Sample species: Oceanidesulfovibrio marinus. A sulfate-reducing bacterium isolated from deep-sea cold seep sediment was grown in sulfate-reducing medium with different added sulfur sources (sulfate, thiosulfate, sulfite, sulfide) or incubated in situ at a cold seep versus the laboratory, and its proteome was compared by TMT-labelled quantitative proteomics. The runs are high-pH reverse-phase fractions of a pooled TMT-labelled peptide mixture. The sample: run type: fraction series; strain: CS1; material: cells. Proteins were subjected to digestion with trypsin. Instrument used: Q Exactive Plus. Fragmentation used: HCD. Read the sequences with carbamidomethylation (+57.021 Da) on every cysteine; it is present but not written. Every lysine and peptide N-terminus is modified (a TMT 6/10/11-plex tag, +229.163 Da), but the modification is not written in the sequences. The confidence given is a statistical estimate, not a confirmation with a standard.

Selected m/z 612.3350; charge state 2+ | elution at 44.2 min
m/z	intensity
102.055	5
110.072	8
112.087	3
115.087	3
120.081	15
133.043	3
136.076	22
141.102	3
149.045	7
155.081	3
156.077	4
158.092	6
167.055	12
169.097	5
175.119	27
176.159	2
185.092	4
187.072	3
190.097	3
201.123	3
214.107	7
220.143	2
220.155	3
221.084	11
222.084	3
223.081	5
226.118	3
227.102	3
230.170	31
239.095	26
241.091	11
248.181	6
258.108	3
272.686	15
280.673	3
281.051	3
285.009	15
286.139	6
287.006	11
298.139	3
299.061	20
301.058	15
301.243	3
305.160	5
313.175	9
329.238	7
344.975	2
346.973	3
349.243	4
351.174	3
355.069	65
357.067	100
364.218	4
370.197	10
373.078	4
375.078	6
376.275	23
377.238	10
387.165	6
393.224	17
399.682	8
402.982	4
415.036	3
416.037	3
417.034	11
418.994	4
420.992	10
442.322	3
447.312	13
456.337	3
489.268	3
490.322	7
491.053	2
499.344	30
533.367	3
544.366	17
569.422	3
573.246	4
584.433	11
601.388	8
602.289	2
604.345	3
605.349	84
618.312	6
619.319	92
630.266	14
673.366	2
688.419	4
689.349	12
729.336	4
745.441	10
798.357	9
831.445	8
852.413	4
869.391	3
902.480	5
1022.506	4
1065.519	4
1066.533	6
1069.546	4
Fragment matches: 175.119 y1 +R; 393.224 y3 +AF; 619.319 y5 +PE; 377.238 b1 +F; 490.322 b2 +L; 605.349 b3 +D; 831.445 b5 +PE; 902.480 b6 +A; 158.092 y1-NH3; 305.160 y2-NH3; 602.289 y5-NH3; 349.243 a1; 298.139 int. PEA; 102.055 immonium E; 112.087 immonium R-NH3; 120.081 immonium F; 230.170 cleaved tag
Rank 1: FLDPEAFR
Estimated probability: 98%
Formula: C55[13C]4H87N12[15N]O15 | Explained intensity: 31% | Protein match: Response regulator (DQK91_12105, A0A6P1ZGJ9) | Location: 153-160 | Measured neutral mass: 1222.655 Da | Residues the ladder does not order: P4-E5